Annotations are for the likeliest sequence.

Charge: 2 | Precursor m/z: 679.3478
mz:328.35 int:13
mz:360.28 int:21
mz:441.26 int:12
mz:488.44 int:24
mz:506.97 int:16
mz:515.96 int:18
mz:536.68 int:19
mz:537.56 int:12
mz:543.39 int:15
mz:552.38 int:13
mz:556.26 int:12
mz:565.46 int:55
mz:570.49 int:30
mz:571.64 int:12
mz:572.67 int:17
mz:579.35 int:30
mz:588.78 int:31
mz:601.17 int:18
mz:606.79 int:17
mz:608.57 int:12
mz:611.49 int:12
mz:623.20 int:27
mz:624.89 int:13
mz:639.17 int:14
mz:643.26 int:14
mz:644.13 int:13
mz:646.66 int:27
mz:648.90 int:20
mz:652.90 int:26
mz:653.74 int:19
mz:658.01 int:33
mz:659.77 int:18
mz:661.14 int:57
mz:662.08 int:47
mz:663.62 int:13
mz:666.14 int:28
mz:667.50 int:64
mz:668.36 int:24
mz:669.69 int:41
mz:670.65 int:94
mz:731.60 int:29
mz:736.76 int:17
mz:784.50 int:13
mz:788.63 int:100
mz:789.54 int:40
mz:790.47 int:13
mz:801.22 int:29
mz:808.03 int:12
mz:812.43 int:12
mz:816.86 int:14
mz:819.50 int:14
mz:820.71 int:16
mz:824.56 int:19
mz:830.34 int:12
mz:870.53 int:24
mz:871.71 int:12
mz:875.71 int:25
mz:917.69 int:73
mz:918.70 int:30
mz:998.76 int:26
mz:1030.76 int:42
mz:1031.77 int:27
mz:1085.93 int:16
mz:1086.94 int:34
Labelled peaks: y3 (360.28), y4 (488.44), y6 (731.60), y7 (788.63), y8 (917.69), y9 (1030.76), y9^2 (515.96), y10^2 (565.46), b3 (328.35), b5 (570.49), b9 (998.76), prec-H2O^2 (670.65), b5 M+1 (571.64), y7 M+1 (789.54), y8 M+1 (918.70), y9 M+1 (1031.77)
Match: EVVLEGGWQGQR
How sure: 99%
Close rivals: none found
PTMs: none; Elemental formula: C59H92N18O19; Calculated monoisotopic mass: 1356.6786 Da; Precursor mass error: +1.8 ppm; Share of listed intensity explained: 38%; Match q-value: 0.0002; Measured neutral mass: 1356.681 Da; Order not shown by the fragments: E1-V2, G7-W8, G10-R12

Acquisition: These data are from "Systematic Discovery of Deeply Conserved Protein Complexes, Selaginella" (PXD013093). The sample was obtained from Selaginella moellendorffii. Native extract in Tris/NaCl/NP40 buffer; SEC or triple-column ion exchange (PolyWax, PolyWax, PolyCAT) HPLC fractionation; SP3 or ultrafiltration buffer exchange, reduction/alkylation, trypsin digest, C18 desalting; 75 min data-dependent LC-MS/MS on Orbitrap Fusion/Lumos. Sample conditions: run type: fraction series; material: green tissue; extract: native protein extract, size exclusion chromatography; fraction: SEC fraction 12. Digestion was done with trypsin. For these measurements the instrument was Orbitrap Fusion Lumos. Fragments were measured at unit resolution, so match them within 0.5 m/z.